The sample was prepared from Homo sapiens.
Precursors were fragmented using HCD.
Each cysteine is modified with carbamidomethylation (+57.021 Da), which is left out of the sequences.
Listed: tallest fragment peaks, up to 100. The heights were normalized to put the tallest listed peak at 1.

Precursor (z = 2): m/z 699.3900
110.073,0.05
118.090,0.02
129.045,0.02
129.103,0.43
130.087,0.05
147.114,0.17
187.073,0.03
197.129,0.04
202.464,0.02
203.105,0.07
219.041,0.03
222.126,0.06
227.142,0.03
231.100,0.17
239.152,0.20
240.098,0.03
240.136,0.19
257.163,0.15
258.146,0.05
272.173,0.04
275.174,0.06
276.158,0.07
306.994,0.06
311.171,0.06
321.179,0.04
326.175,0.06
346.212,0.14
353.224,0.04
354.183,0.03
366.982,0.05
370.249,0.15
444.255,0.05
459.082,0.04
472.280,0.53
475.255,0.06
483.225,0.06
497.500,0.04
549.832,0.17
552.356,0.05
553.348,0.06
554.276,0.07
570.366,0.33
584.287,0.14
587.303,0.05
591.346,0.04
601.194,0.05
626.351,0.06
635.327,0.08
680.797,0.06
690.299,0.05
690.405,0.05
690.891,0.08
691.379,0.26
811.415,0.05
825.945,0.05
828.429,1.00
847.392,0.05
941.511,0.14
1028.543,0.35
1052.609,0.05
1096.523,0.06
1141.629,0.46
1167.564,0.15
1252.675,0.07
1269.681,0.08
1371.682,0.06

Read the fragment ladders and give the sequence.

Precursor (2+) at m/z 699.3900: neutral mass 1396.765 Da.

The y ladder begins at 19.018 (water plus a proton) and is read from the C-terminus:
y1 147.114: +128.096 = K
y2 275.174: +128.060 = Q
y3 346.212: +71.038 = A
y4 475.255: +129.043 = E
y? 828.429: +353.174 = a gap that this step does not resolve
y? 941.511: +113.082 = L/I
y? 1028.543: +87.032 = S
y? 1141.629: +113.086 = L/I
y? 1269.681: +128.052 = Q
Delta mass, final y ion to intact peptide (MH+): 128.09 = K

Starting from a proton (1.007), the b series reads from the N-terminus:
b2 257.163: +256.156 = a mass that would fit K + Q
b3 370.249: +113.086 = L/I
b5 570.366: +200.117 = a mass that would fit L/I + S, or T + V

From these steps alone: KQLSL{353.174}EAQK. L is written for L/I.

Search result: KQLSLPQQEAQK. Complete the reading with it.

Gap 353.174 -> PQQ (353.170)
Whole peptide: calculated 1396.767 Da, measured 1396.765.

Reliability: 99%
Ion assignments: 828.429 y7; 1141.629 y10; 129.103 y1-H2O; 1028.543 y9; 570.366 b5; 239.152 b2-H2O; 240.136 b2-NH3; 147.114 y1; 370.249 b3; 257.163 b2; 346.212 y3; 941.511 y8; 1269.681 y11; 690.891 prec-NH3^2; 1252.675 y11-NH3; 626.351 b11^2; 483.225 internal PQQE; 275.174 y2; 475.255 y4; 258.146 y2-NH3; 552.356 b5-H2O; 130.087 y1-NH3; 353.224 b3-NH3; 354.183 internal PQQ